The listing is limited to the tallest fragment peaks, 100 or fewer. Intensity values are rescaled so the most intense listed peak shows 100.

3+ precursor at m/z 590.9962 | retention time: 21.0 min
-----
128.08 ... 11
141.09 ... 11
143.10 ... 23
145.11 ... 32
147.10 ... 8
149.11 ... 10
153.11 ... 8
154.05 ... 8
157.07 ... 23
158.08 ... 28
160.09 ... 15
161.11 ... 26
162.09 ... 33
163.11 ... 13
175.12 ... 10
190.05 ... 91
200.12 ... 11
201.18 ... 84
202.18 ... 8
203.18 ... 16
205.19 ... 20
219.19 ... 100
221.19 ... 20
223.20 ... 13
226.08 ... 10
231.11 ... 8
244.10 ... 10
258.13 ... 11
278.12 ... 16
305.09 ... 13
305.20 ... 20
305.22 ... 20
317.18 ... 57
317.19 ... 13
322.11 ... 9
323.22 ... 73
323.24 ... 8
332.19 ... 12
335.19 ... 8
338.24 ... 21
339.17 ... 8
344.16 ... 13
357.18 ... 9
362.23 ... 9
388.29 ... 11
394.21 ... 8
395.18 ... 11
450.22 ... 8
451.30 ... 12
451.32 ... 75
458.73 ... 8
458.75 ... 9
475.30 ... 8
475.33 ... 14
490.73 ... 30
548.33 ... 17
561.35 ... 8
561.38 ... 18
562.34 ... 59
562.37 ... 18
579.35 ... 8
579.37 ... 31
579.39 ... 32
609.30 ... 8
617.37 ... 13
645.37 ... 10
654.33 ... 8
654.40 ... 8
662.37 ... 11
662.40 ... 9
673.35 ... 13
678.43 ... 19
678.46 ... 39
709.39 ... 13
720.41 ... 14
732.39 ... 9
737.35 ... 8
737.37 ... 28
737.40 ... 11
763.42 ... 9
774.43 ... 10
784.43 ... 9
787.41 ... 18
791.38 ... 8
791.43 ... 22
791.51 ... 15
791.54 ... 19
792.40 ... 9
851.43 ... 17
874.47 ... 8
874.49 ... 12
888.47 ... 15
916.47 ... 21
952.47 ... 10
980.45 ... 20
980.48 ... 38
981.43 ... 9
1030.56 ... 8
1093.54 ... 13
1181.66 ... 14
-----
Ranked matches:
- (ac)-M(ox)DK(itraq8)NELVQK(itraq8) (confidence 0.99)
PTMs: acetylation on the N-terminus, oxidation on M1, an iTRAQ 8-plex tag on K3 and an iTRAQ 8-plex tag on K9
Theoretical neutral mass: 1769.9807 Da
Share of listed intensity explained: 25%
Bond coverage: 8 of 8
Measured neutral mass: 1769.967 Da
Residues whose order the peaks leave open: none
Peaks accounted for: 451.32 y1; 579.37 y2; 678.43 y3; 791.54 y4; 190.05 b1; 305.09 b2; 737.37 b3; 851.43 b4; 980.45 b5; 490.73 b5^2; 1093.54 b6; 562.34 y2-NH3; 916.47 b5-CH4SO; 709.39 a3; 952.47 a5; 662.37 internal-DK(itraq8)N

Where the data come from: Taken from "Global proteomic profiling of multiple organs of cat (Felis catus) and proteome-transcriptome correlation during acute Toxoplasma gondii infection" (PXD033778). Organism: Felis catus. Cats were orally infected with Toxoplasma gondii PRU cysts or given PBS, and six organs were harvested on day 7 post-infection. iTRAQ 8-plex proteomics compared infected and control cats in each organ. Enzymatic digestion was performed using trypsin. Instrument of acquisition: TripleTOF 5600.